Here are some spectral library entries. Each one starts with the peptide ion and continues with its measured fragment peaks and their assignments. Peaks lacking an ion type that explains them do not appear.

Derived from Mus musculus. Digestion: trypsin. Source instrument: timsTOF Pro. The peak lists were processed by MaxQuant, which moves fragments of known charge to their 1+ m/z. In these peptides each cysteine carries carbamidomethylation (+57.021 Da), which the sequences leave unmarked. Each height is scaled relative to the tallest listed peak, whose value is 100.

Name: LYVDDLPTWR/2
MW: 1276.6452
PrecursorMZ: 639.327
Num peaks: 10
249.1557 5 a2
277.1555 7 b2
376.2233 6 b3
542.2673 6 y4-NH3
559.2961 40 y4
672.3798 57 y5
787.4091 53 y6
902.4358 100 y7
1001.5013 86 y8
1164.5574 12 y9
P(correct): 0.99